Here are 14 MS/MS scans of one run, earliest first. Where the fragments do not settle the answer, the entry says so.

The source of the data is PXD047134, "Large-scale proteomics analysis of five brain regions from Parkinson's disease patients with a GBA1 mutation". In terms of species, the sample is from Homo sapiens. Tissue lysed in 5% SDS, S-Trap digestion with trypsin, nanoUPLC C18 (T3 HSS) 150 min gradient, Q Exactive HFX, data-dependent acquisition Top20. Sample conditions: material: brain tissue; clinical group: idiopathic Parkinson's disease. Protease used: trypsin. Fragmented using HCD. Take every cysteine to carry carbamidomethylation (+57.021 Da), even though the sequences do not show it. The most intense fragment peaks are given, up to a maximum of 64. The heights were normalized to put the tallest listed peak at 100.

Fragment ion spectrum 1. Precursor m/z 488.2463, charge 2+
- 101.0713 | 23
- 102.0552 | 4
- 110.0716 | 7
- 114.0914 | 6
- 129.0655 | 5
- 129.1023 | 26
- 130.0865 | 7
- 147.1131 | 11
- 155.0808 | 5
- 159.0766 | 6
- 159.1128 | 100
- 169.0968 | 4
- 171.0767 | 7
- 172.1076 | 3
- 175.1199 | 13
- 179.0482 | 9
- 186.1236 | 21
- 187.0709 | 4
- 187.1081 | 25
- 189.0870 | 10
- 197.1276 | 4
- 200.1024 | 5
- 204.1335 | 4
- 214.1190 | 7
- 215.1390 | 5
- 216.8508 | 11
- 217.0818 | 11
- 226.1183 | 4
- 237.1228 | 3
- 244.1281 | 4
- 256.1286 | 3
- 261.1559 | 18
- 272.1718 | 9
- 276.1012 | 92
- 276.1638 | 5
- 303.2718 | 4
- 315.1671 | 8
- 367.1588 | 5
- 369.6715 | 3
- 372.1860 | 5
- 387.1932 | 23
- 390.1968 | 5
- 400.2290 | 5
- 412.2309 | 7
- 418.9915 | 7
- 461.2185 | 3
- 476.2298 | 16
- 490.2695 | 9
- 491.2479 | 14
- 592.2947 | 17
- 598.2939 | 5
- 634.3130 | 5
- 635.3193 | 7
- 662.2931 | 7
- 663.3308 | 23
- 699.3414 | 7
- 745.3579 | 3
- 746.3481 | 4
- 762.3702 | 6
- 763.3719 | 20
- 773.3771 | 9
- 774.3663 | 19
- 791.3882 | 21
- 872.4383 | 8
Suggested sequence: NVQTQETR - good
Modifications: none | Share of listed intensity explained: 14% | Backbone bonds with an ion: 4 of 7 | From protein: Receptor-type tyrosine-protein phosphatase-like N (PTPRN, Q16849) | Species: Homo sapiens | Measured neutral mass: 974.478 Da
Fragment matches: 101.0713 -> imm(Q), 102.0552 -> imm(E), 175.1199 -> y1, 186.1236 -> a2, 214.1190 -> b2, 276.1638 -> y2, 387.1932 -> y3-H2O, 634.3130 -> y5, 745.3579 -> y6-NH3, 762.3702 -> y6

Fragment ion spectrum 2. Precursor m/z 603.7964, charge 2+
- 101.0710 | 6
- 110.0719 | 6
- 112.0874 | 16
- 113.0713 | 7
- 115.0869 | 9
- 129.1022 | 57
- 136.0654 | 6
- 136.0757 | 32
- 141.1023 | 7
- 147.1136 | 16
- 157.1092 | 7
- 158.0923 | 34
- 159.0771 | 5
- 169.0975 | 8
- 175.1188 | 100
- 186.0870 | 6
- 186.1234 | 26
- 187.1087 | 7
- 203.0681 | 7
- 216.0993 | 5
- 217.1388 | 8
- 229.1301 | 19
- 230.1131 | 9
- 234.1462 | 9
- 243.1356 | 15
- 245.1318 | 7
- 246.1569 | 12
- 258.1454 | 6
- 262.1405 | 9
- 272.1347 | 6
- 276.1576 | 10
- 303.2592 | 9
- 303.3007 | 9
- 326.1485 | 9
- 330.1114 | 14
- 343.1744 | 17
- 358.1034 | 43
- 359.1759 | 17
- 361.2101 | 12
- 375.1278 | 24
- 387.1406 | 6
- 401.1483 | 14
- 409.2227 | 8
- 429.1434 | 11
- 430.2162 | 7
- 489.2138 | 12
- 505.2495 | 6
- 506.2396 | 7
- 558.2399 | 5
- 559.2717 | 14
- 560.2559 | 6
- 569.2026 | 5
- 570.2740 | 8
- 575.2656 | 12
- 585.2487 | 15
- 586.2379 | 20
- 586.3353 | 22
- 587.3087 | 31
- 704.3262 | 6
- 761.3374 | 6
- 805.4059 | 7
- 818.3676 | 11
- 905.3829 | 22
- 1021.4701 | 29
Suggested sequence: GKSEEELEASK - good
Modifications: none | Share of listed intensity explained: 16% | Backbone bonds with an ion: 4 of 10 | From protein: [F-actin]-monooxygenase MICAL3 (MICAL3, Q7RTP6) | Species: Homo sapiens | Measured neutral mass: 1205.578 Da
Fragment matches: 129.1022 -> y1-H2O, 147.1136 -> y1, 169.0975 -> b2-NH3, 186.1234 -> b2, 234.1462 -> y2, 805.4059 -> y7, 1021.4701 -> y9

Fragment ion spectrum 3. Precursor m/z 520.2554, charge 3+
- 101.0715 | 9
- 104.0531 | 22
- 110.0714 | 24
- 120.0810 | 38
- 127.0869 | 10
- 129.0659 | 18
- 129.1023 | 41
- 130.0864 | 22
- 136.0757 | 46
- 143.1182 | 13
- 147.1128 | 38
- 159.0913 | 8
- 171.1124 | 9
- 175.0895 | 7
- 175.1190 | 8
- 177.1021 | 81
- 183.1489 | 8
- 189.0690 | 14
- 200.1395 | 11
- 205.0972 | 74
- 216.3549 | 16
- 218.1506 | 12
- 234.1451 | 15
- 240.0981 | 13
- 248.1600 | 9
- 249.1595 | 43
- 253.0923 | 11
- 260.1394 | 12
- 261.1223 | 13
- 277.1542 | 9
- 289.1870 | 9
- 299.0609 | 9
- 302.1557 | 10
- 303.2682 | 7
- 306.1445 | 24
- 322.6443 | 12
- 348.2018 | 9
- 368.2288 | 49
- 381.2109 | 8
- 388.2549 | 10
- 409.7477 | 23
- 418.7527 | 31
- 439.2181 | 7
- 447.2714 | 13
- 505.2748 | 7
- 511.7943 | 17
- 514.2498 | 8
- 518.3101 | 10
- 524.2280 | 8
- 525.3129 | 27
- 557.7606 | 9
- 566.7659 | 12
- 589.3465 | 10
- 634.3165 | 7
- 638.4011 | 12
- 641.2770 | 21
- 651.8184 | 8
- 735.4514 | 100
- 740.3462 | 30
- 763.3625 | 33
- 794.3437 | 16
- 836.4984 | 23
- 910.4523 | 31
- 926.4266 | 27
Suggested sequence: QQGLEENHELFSK - good
Modifications: none | Share of listed intensity explained: 20% | Backbone bonds with an ion: 5 of 12 | From protein: Isoform 1 of Gamma-adducin (ADD3, Q9UEY8-2) | Species: Homo sapiens | Measured neutral mass: 1557.744 Da
Fragment matches: 101.0715 -> a1, 110.0714 -> imm(H), 120.0810 -> imm(F), 129.1023 -> y1-H2O, 130.0864 -> y1-NH3, 147.1128 -> y1, 234.1451 -> y2, 240.0981 -> b2-NH3, 381.2109 -> y3, 514.2498 -> precursor-H2O^3+, 524.2280 -> b9-H2O^2+, 557.7606 -> y9-H2O^2+, 566.7659 -> y9^2+, 651.8184 -> y11^2+
Probable co-eluting peptide: GFTPLHVAAK (2+), giving 205.0972 -> b2, 218.1506 -> y2, 289.1870 -> y3, 306.1445 -> b3, 388.2549 -> y4, 525.3129 -> y5, 638.4011 -> y6, 735.4514 -> y7, 836.4984 -> y8

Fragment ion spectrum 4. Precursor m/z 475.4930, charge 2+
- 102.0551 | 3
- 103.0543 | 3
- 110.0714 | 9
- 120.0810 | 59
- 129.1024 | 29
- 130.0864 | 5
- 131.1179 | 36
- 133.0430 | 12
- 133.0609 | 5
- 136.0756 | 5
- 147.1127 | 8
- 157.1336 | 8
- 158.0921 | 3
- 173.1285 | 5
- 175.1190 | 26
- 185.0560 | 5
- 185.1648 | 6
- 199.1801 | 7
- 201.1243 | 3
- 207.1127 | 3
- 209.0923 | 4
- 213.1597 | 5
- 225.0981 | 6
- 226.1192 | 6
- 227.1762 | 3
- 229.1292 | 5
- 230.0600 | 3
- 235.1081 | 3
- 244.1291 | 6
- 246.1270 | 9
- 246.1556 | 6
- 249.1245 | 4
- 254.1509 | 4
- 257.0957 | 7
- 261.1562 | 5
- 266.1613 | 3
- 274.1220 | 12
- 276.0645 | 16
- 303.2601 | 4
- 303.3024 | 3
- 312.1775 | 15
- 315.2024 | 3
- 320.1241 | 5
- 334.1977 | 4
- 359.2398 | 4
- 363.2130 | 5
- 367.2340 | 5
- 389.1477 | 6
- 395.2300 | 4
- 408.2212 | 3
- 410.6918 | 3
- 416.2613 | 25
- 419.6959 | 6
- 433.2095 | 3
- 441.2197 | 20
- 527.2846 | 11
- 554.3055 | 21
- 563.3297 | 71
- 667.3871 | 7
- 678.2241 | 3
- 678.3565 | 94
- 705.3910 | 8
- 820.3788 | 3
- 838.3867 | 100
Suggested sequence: unknown
Measured neutral mass: 948.971 Da

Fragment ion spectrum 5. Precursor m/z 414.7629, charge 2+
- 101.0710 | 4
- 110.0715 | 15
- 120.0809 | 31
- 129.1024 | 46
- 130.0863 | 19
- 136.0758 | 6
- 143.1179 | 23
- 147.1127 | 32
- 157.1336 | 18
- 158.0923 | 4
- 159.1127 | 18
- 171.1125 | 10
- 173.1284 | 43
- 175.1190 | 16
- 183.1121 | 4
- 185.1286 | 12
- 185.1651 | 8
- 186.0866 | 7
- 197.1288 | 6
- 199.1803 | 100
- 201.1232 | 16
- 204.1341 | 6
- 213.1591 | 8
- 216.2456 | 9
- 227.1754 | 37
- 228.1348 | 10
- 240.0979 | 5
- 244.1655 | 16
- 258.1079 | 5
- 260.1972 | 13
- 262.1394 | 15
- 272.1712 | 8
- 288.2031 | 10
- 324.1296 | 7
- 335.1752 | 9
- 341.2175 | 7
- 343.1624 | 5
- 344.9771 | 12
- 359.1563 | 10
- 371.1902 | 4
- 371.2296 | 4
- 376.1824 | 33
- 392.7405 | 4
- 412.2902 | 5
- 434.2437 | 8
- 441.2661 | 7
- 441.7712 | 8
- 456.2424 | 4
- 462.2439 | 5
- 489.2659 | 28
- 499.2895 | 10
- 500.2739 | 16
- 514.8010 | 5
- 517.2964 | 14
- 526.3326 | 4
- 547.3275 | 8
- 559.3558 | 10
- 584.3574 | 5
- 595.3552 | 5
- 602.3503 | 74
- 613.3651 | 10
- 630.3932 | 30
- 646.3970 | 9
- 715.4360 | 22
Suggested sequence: LLLLNDK - firm
Modifications: none | Share of listed intensity explained: 45% | Backbone bonds with an ion: 6 of 6 | Measured neutral mass: 827.511 Da
Fragment matches: 129.1024 -> y1-H2O, 130.0863 -> y1-NH3, 147.1127 -> y1, 199.1803 -> a2, 227.1754 -> b2, 262.1394 -> y2, 341.2175 -> internal-LLN, 343.1624 -> internal-LND, 359.1563 -> y3-NH3, 376.1824 -> y3, 456.2424 -> internal-LLND, 489.2659 -> y4, 602.3503 -> y5, 715.4360 -> y6
Probable co-eluting peptide: KLGINSLQELK (3+), giving 260.1972 -> y2, 412.2902 -> b4, 517.2964 -> y4, 526.3326 -> b5, 613.3651 -> b6

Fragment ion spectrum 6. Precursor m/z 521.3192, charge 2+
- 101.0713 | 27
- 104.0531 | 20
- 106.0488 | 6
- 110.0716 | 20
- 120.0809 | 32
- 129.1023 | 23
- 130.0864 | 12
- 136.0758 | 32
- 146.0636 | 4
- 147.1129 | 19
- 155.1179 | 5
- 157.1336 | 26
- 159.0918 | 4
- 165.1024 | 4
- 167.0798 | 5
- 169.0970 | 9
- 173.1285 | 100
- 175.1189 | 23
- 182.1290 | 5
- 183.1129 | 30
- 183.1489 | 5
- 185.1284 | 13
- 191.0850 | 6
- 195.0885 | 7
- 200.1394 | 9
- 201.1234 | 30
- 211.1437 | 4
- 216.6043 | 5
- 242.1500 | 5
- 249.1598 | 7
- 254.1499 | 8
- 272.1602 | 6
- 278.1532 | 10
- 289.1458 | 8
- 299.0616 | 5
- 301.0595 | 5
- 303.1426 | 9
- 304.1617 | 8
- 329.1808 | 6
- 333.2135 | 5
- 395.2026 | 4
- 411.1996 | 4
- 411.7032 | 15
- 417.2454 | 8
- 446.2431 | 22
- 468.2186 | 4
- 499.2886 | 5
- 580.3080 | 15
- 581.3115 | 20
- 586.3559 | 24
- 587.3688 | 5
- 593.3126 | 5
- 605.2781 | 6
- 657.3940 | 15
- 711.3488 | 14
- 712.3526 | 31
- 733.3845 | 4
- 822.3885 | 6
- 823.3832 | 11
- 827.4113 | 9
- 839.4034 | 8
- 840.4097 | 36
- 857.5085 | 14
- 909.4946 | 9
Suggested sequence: ALSIAPGVSVK - firm
Modifications: none | Share of listed intensity explained: 19% | Backbone bonds with an ion: 6 of 10 | From protein: WD repeat-containing protein 17 (WDR17, Q8IZU2) | Species: Homo sapiens | Measured neutral mass: 1040.624 Da
Fragment matches: 129.1023 -> y1-H2O, 130.0864 -> y1-NH3, 147.1129 -> y1, 157.1336 -> a2, 185.1284 -> b2, 254.1499 -> b3-H2O, 272.1602 -> b3, 333.2135 -> y3, 586.3559 -> y6, 657.3940 -> y7, 857.5085 -> y9

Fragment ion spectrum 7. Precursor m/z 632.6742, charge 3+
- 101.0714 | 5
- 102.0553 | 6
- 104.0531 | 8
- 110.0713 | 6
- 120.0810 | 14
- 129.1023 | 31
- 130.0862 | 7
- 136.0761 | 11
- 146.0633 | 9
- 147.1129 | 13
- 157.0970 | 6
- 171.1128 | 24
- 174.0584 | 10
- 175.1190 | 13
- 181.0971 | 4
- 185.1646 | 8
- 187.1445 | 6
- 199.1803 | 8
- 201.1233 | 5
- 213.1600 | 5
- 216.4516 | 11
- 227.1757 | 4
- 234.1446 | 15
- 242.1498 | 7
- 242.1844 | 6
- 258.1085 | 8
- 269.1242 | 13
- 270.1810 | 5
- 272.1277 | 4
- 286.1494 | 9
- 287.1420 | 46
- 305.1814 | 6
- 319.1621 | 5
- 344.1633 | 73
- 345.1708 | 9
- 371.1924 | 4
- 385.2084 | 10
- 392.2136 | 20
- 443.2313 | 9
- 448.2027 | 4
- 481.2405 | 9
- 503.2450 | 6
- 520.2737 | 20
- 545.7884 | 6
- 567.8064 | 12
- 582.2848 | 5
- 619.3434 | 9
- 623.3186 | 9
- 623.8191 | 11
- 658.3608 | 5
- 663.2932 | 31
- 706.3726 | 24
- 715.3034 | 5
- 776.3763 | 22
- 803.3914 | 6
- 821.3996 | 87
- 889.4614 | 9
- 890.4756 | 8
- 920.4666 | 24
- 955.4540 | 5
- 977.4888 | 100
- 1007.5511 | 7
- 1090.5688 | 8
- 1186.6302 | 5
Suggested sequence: [Gln->pyro-Glu]-QVGNVTKPTVIISQEGDK - good
Modifications: cyclisation to pyroglutamate on the N-terminus | Share of listed intensity explained: 18% | Backbone bonds with an ion: 9 of 17 | From protein: Fatty acid-binding protein, brain (FABP7, O15540) | Species: Homo sapiens | Measured neutral mass: 1895.001 Da
Fragment matches: 101.0714 -> imm(Q), 102.0553 -> imm(E), 129.1023 -> y1-H2O, 130.0862 -> y1-NH3, 147.1129 -> y1, 319.1621 -> y3, 448.2027 -> y4, 481.2405 -> b5, 582.2848 -> b6, 663.2932 -> y6, 776.3763 -> y7, 889.4614 -> y8, 890.4756 -> b9-H2O, 1007.5511 -> b10, 1186.6302 -> y11

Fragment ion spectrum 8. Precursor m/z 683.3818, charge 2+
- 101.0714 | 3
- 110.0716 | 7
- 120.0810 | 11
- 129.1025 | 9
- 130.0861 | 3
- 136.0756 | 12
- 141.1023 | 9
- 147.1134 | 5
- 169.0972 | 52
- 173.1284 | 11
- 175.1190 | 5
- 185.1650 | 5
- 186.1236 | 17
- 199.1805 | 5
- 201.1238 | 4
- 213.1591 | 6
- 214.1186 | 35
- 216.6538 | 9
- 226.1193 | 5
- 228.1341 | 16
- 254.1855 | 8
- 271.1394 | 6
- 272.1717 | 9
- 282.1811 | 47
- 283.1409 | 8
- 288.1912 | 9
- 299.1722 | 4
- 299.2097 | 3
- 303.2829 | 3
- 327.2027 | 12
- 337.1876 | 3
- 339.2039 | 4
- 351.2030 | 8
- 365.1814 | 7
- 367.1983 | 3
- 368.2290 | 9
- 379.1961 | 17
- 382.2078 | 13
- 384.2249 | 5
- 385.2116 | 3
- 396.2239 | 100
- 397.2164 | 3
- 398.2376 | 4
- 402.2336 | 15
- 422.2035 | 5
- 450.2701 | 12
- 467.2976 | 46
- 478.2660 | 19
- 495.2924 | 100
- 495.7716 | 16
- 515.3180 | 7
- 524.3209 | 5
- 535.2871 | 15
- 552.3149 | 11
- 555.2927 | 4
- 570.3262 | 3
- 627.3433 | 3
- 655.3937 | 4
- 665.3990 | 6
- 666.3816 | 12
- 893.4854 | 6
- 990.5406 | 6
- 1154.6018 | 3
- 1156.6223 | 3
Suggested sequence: IVYPPQLPGEPR - fair
Measured neutral mass: 1364.749 Da
Fragment matches: 101.0714 -> imm(Q), 136.0756 -> imm(Y), 175.1190 -> y1, 185.1650 -> a2, 213.1591 -> b2, 272.1717 -> y2, 495.7716 -> y9^2+, 552.3149 -> b5-H2O, 555.2927 -> y5, 570.3262 -> b5, 893.4854 -> y8, 990.5406 -> y9

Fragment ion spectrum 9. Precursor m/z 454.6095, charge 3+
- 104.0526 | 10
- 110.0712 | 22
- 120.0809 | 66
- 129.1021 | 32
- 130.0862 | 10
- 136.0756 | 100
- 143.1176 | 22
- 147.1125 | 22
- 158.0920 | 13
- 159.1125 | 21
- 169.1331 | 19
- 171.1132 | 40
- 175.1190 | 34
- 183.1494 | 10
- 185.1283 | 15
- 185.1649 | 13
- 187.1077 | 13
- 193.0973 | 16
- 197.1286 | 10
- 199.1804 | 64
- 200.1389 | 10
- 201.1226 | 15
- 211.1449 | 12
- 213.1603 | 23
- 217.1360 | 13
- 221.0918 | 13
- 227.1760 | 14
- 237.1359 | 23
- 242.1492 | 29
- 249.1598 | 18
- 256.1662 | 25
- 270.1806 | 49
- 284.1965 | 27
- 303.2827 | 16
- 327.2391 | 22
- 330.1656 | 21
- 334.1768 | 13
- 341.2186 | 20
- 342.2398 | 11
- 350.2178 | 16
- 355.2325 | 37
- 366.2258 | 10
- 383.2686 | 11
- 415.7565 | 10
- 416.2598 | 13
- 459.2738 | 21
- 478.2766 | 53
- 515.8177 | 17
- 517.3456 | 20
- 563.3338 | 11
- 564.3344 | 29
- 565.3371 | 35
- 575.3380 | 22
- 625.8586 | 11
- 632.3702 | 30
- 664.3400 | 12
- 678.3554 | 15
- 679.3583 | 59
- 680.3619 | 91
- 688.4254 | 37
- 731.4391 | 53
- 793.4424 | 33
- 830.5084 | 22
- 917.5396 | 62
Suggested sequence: VHIQPVITDLVK - fair
Measured neutral mass: 1360.807 Da
Fragment matches: 110.0712 -> imm(H), 129.1021 -> y1-H2O, 130.0862 -> y1-NH3, 147.1125 -> y1, 237.1359 -> b2, 342.2398 -> y3-NH3, 350.2178 -> b3, 478.2766 -> b4, 575.3380 -> b5, 688.4254 -> y6

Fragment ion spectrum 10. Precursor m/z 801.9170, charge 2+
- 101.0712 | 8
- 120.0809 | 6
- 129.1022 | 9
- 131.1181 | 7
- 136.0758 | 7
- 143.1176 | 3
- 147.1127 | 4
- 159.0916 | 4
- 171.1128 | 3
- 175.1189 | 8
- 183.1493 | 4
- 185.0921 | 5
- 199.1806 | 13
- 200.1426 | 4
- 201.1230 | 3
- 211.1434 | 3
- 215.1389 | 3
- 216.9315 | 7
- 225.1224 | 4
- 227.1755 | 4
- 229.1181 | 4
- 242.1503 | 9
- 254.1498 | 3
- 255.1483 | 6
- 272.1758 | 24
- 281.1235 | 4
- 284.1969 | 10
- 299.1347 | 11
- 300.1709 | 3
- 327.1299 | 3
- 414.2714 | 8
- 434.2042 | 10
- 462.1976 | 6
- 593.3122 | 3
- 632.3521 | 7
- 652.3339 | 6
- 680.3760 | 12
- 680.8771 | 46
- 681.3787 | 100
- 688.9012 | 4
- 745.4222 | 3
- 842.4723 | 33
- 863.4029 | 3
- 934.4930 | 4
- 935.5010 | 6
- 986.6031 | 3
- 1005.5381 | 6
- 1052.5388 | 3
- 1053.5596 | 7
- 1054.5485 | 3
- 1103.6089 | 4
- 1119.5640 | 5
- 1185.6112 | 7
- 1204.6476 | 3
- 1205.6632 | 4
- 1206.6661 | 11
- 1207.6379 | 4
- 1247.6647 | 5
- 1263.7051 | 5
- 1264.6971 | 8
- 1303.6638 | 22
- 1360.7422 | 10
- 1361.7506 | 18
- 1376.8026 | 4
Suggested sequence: WIPSNYPITENIR - firm
Modifications: none | Share of listed intensity explained: 24% | Backbone bonds with an ion: 5 of 12 | From protein: Alpha-tocopherol transfer protein-like (TTPAL, Q9BTX7) | Species: Homo sapiens | Measured neutral mass: 1601.819 Da
Fragment matches: 136.0758 -> imm(Y), 159.0916 -> imm(W), 175.1189 -> y1, 272.1758 -> a2, 281.1235 -> internal-PSN-H2O, 299.1347 -> internal-PSN, 300.1709 -> b2, 462.1976 -> internal-PSNY, 652.3339 -> y11^2+, 745.4222 -> y6, 842.4723 -> y7, 1005.5381 -> y8, 1303.6638 -> y11

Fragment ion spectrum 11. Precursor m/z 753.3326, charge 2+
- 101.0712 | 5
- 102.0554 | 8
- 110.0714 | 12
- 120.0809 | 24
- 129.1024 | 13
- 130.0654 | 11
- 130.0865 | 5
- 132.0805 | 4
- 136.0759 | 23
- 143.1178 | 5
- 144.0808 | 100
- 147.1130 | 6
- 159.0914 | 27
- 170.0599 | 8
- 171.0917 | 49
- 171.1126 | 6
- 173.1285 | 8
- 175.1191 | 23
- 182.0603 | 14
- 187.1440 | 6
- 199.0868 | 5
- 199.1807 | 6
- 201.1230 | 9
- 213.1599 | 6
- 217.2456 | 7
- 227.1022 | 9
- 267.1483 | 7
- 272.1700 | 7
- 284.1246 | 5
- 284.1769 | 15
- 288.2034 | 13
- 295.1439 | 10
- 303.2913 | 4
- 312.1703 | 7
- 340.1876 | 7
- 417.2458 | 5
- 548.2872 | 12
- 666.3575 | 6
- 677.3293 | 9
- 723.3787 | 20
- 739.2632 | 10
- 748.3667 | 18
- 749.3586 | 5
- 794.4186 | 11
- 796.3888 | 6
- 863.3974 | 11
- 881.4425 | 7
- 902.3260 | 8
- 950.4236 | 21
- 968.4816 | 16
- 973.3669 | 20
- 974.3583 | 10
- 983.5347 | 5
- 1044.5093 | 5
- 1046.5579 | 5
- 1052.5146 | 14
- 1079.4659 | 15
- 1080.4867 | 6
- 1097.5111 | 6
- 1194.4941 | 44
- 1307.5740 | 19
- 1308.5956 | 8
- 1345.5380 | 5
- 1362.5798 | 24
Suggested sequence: unknown
Measured neutral mass: 1504.651 Da

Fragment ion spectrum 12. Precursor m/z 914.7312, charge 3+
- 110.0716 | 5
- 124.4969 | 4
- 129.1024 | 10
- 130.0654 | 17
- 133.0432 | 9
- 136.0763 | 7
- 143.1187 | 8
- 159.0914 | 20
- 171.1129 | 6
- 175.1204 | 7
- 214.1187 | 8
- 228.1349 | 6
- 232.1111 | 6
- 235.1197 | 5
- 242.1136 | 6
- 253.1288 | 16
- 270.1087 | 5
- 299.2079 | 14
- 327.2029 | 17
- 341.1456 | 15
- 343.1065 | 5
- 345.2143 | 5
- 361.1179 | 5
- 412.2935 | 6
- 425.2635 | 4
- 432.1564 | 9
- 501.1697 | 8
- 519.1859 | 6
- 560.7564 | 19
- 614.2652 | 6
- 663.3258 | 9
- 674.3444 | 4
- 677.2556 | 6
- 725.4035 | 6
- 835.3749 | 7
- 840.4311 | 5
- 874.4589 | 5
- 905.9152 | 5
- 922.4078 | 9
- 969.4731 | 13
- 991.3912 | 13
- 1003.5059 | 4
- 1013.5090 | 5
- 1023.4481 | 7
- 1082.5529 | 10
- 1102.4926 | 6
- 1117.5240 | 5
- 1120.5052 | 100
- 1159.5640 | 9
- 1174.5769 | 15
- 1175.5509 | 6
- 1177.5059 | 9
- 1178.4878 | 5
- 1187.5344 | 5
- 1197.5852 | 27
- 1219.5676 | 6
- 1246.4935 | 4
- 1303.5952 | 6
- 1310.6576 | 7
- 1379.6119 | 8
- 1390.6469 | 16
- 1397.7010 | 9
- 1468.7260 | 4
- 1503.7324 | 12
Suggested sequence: KSDCGEWQWSVCVPTSGDCGLGTR - good
Modifications: only the fixed ones | Share of listed intensity explained: 37% | Backbone bonds with an ion: 10 of 23 | From protein: Pleiotrophin (PTN, P21246) | Species: Homo sapiens | Measured neutral mass: 2741.172 Da
Fragment matches: 133.0432 -> imm(C(cam)), 159.0914 -> imm(W), 175.1204 -> y1, 228.1349 -> internal-GLG, 560.7564 -> y11^2+, 663.3258 -> y6, 677.2556 -> b6, 835.3749 -> y8, 922.4078 -> y9, 991.3912 -> b8, 1023.4481 -> y10, 1102.4926 -> y11-H2O, 1120.5052 -> y11, 1219.5676 -> y12, 1246.4935 -> b10-H2O, 1379.6119 -> y13
Probable co-eluting peptide: GVGIISEGNETVEDIAAR (2+), giving 214.1187 -> b3, 327.2029 -> b4, 674.3444 -> y6, 874.4589 -> y8, 1003.5059 -> y9, 1174.5769 -> y11, 1390.6469 -> y13, 1503.7324 -> y14

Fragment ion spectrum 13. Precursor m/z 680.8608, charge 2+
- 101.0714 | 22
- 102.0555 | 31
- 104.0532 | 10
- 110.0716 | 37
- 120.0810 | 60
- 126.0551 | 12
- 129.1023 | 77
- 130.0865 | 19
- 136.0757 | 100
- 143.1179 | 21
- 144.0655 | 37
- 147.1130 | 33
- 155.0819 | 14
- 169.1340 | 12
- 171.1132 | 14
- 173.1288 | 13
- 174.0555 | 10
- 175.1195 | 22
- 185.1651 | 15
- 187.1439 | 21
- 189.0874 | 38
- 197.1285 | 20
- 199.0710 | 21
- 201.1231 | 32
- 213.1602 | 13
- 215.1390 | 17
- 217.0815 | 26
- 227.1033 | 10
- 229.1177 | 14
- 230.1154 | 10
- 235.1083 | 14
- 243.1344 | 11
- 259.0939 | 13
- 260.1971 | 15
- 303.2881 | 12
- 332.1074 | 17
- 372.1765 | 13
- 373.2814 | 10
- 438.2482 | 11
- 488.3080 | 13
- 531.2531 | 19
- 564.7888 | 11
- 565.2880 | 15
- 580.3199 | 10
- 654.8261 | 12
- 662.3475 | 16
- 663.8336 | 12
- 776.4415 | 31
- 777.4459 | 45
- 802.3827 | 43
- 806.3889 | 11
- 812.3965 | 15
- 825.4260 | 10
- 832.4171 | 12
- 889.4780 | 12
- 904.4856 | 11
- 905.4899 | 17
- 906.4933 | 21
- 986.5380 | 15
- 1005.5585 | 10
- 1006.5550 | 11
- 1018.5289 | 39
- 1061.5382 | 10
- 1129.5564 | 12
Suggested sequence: LTQNGDMLDLLK - firm
Modifications: none | Share of listed intensity explained: 26% | Backbone bonds with an ion: 7 of 11 | From protein: Dedicator of cytokinesis protein 4 (DOCK4, Q8N1I0) | Species: Homo sapiens | Measured neutral mass: 1359.707 Da
Fragment matches: 101.0714 -> imm(Q), 104.0532 -> imm(M), 129.1023 -> y1-H2O, 130.0865 -> y1-NH3, 147.1130 -> y1, 187.1439 -> a2, 197.1285 -> b2-H2O, 215.1390 -> b2, 260.1971 -> y2, 373.2814 -> y3, 488.3080 -> y4, 564.7888 -> y10-H2O^2+, 565.2880 -> y10-NH3^2+, 904.4856 -> y8, 1018.5289 -> y9, 1129.5564 -> y10-NH3
Probable co-eluting peptide: DTSEDIEELVEPVAAHGPK (3+), giving 217.0815 -> b2, 438.2482 -> y4, 580.3199 -> y6, 776.4415 -> y8, 905.4899 -> y9

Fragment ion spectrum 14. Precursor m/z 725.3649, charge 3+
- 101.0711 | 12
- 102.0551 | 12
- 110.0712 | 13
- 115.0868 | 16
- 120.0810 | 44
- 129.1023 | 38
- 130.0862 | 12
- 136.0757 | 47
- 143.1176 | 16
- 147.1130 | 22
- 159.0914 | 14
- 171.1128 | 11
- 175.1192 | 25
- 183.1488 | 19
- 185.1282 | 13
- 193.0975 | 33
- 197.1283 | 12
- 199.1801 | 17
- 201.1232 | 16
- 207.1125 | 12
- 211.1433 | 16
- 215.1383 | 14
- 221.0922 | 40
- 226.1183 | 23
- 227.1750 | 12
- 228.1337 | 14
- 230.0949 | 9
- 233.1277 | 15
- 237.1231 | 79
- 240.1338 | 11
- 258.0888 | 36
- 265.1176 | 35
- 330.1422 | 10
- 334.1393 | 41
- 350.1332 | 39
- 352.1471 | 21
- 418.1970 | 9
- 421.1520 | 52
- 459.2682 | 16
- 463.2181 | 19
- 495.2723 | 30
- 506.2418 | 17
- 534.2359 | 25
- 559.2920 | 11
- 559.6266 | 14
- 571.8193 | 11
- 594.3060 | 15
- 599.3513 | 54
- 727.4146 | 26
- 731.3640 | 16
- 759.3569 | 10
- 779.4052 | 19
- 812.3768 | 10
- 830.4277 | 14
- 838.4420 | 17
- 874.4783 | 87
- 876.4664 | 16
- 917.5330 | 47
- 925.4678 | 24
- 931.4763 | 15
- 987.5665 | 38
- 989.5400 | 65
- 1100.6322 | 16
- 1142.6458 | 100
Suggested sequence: TYSFPCYLPQPLINHAPR - good
Modifications: only the fixed ones | Share of listed intensity explained: 37% | Backbone bonds with an ion: 7 of 17 | From protein: Cyclin-dependent kinase 18 (CDK18, Q07002) | Species: Homo sapiens | Measured neutral mass: 2173.073 Da
Fragment matches: 101.0711 -> imm(Q), 110.0712 -> imm(H), 120.0810 -> imm(F), 136.0757 -> imm(Y), 175.1192 -> y1, 237.1231 -> a2, 265.1176 -> b2, 334.1393 -> b3-H2O, 352.1471 -> b3, 421.1520 -> internal-PCY, 459.2682 -> y8^2+, 534.2359 -> internal-PCYL, 571.8193 -> y10^2+, 594.3060 -> y5, 838.4420 -> y14^2+, 917.5330 -> y8, 1142.6458 -> y10
Probable co-eluting peptide: GYELLFQPEVVR (2+), giving 221.0922 -> b2, 350.1332 -> b3, 463.2181 -> b4, 599.3513 -> y5, 874.4783 -> y7, 987.5665 -> y8